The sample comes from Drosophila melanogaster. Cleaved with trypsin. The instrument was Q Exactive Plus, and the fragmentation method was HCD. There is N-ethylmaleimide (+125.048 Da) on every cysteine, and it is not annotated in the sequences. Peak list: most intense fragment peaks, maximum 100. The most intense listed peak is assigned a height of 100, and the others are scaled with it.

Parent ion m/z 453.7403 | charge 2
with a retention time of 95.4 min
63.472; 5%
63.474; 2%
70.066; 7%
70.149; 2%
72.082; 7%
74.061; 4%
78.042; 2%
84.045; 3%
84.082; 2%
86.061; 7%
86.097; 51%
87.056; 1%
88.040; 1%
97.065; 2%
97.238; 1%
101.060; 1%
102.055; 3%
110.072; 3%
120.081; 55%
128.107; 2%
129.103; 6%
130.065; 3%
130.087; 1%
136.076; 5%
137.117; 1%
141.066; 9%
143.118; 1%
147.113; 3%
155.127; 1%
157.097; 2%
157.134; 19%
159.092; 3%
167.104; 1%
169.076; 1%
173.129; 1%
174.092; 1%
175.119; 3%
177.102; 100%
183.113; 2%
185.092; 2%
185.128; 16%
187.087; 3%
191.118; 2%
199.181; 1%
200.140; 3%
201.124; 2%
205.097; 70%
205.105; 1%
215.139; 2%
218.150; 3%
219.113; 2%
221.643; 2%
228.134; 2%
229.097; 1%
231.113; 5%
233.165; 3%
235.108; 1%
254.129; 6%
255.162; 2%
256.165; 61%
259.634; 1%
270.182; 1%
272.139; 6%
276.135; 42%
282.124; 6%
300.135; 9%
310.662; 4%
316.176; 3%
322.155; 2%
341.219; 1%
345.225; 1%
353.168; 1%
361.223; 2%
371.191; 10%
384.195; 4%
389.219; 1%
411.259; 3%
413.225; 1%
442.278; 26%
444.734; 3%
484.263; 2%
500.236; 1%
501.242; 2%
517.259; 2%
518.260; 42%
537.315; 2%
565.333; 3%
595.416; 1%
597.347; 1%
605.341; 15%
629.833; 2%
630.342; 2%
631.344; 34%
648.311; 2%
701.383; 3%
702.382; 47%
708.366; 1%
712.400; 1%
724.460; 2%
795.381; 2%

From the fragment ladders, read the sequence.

In neutral form, the 2+ precursor at m/z 453.7403 has a mass of 905.466 Da.

The y series is read from the C-terminus and starts from water plus a proton (19.018):
y1 185.128: +166.110 = R(+10.01)
y2 256.165: +71.037 = A
y3 371.191: +115.026 = D
y4 518.260: +147.069 = F
y5 631.344: +113.084 = L/I
y6 702.382: +71.038 = A
From the final y ion to the full peptide (MH+): 204.09 = a gap that could be F + G

b fragments, read from the N-terminus, starting with one proton (1.007):
b2 205.097: +204.090 = a gap that could be F + G
b3 276.135: +71.038 = A
b4 389.219: +113.084 = L/I

From these steps alone: (204.090 Da)ALFDAR[+10.0083]. Each L may be isoleucine.

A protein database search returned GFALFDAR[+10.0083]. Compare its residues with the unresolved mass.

204.090: GF, 204.090 by calculation
Whole peptide: calculated 905.463 Da, measured 905.466.

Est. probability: 99%
Peaks accounted for:
86.097 imm L/I
88.040 imm D
120.081 imm F
177.102 a2
185.128 y1
187.087 b2-H2O
191.118 FA-CO internal
205.097 b2
219.113 FA internal
256.165 y2
259.634 y4^2
276.135 b3
316.176 y5^2
361.223 a4
371.191 y3
389.219 b4
444.734 precursor-H2O^2
518.260 y4
631.344 y5
702.382 y6